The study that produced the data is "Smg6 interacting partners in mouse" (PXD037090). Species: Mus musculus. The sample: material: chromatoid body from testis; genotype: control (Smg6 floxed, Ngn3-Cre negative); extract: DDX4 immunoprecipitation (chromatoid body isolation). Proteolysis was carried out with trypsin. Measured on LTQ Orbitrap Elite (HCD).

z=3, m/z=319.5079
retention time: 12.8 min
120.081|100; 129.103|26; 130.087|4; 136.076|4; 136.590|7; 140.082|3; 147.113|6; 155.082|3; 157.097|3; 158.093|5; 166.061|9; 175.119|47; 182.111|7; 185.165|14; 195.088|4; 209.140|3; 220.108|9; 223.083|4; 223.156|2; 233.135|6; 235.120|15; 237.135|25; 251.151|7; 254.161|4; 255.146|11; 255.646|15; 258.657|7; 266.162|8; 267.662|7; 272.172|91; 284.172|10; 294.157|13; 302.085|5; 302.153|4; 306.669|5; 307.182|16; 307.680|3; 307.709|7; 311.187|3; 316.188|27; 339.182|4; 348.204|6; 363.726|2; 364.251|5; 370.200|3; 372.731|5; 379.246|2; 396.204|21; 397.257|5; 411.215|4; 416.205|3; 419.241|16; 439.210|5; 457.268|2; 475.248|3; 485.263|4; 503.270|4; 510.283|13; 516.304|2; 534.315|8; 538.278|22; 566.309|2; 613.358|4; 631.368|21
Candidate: VHGPFFPR - secure
Modified residues: none; Chemical formula: C47H65N13O9; Precursor error: -1.0 ppm; Cleavages seen: 6 of 7; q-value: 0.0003; From protein: Testicular spindle-associated protein SHCBP1L (Shcbp1l, Q3TTP0); Position in protein: 346-353
Fragment annotation: 175.119 is y1, 272.172 is y2, 136.590 is y2^2+, 419.241 is y3, 566.309 is y4, 237.135 is b2, 294.157 is b3, 538.278 is b5, 158.093 is y1-NH3, 254.161 is y2-H2O, 255.146 is y2-NH3, 209.140 is a2, 266.162 is a3, 510.283 is a5, 155.082 is int(GP), 195.088 is int(HG), 439.210 is int(HGPF), 120.081 is Imm-F